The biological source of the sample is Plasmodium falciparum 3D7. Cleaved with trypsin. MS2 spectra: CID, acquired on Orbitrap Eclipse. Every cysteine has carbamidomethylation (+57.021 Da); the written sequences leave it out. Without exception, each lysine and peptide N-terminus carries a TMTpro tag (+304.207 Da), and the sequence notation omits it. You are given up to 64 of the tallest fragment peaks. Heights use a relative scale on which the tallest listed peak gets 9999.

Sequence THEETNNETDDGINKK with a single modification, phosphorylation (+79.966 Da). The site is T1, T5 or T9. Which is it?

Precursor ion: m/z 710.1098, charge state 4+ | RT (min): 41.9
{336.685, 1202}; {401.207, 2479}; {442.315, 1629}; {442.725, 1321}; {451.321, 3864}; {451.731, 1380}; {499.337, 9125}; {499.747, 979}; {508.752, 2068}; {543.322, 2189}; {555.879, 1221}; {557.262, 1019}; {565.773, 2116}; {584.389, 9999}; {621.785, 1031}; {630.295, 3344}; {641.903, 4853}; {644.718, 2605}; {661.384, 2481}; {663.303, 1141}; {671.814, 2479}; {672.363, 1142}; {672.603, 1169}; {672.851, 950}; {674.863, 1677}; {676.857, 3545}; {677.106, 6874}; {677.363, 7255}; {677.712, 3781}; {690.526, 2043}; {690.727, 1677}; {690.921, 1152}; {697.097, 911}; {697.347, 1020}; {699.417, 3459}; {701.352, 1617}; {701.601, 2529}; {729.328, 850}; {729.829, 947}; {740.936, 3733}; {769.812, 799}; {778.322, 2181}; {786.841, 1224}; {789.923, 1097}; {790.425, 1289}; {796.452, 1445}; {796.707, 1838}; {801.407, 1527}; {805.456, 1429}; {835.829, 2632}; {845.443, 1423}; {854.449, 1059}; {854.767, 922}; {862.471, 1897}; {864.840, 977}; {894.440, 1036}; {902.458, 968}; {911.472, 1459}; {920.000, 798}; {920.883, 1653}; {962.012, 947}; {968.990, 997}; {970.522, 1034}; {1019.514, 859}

The ion evidence from b(6)++ at 508.752, b(7)++ at 565.773 and b(8)++ at 630.295 matches a modified T9 and not a modification on T5. The signal assigned to b(4)++ at 401.207, b(2) at 543.322 and b(8)++ at 630.295 is compatible with T9 and not with T1. The modification is on T9: THEETNNET(ph)DDGINKK.

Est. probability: 99%
Explained peaks: y(1) = 451.321, y(2)++ = 442.315, y(3)++ = 499.337, y(4)++ = 555.879, y(5)++ = 584.389, y(6)++ = 641.903, y(7)++ = 699.417, y(8)++ = 789.923, y(9)++ = 854.449, y(10)++ = 911.472, b(2) = 543.322, b(3) = 672.363, b(3)++ = 336.685, b(4) = 801.407, b(4)++ = 401.207, b(5) = 902.458, b(5)++ = 451.731, b(6)++ = 508.752, b(7)++ = 565.773, b(8)++ = 630.295, b(10)++ = 778.322, b(11)++ = 835.829, b(13)++ = 920.883, y(8)-H3PO4++ = 740.936, y(9)-H3PO4++ = 805.456, y(9)-H2O++ = 845.443, y(10)-H3PO4++ = 862.471, b(5)-H2O++ = 442.725, b(6)-H2O++ = 499.747, b(7)-NH3++ = 557.262, b(8)-NH3++ = 621.785, b(9)-H3PO4++ = 671.814, b(10)-H3PO4++ = 729.328, b(11)-H3PO4++ = 786.841, b(10)-H3PO4++ isotope = 729.829, y(8)++ isotope = 790.425